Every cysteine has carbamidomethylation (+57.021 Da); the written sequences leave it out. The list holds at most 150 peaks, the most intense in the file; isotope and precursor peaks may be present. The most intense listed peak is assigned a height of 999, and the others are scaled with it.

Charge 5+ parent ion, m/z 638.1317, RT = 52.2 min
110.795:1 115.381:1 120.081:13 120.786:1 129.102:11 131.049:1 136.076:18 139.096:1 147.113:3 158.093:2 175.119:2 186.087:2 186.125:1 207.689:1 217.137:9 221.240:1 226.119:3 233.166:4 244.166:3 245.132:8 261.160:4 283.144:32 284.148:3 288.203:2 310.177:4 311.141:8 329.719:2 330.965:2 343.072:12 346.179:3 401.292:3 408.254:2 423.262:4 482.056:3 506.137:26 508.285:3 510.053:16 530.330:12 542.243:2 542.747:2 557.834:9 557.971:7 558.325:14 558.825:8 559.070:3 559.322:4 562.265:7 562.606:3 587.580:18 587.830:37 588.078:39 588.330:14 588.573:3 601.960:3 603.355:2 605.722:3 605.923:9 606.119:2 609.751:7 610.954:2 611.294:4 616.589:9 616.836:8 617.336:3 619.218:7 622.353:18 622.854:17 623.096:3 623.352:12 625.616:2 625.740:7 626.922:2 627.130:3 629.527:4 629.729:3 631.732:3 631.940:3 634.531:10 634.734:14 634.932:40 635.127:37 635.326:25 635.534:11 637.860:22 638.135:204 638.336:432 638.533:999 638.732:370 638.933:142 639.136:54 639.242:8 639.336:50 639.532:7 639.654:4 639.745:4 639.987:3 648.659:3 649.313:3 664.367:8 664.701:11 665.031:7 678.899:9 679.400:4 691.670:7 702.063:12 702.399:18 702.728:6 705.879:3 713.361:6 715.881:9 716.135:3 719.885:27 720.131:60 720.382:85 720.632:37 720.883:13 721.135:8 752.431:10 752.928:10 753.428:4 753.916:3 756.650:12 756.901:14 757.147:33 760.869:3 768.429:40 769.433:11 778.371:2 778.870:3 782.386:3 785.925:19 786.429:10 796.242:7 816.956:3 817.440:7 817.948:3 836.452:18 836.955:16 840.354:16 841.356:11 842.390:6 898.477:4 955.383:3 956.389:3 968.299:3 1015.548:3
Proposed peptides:
1. YFGKNDDDKLTEKEFIEGTLANKEILR (confident)
Molecular formula: C142H224N36O47 | Calculated mass: 3185.6245 Da | Mass error: -0.7 ppm | Matched intensity: 68% | Protein: Recoverin (RCVRN, P35243) | Species: Homo sapiens | Neutral mass: 3185.622 Da | Residues the ladder does not order: Y1-F2, G3-D7, E12-K13, G18-N22
Annotation: prec^5 2nd isotope (638.533), prec^5 isotope (638.336), prec^5 3rd isotope (638.732), prec^5 (638.135), prec-NH3^5 isotope (634.932), prec-NH3^5 2nd isotope (635.127), a2 (283.144), prec-NH3^5 3rd isotope (635.326), y18+++ isotope (702.399), Imm-Y (136.076), y11++ (622.353), y11++ isotope (622.854), b7 (840.354), prec-NH3^5 (634.734), Imm-F (120.081), y11++ 2nd isotope (623.352), y4 (530.330), y18+++ (702.063), y17+++ isotope (664.701), b7 isotope (841.356), y13++ isotope (752.928), prec-H2O^5 (634.531), y13++ (752.431), y12++ (678.899), y10++ (557.834), y17+++ (664.367), b2 (311.141), y17+++ 2nd isotope (665.031), b17+++ (691.670), y18+++ 2nd isotope (702.728), b14++ (842.390), b15+++ isotope (611.294), y12++ isotope (679.400), y13++ 2nd isotope (753.428), y3 (401.292), b8 isotope (956.389), b11++ (649.313), a2 isotope (284.148), b8 (955.383), y14++ (816.956), b16+++ (648.659), y2 (288.203), y1 (175.119), y1-NH3 (158.093), y5++ (329.719), b15+++ (610.954), b9++ isotope (542.747), b9++ (542.243)

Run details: Organism of origin: Homo sapiens. Proteins were cut into peptides with trypsin. The peptide ions were fragmented by HCD.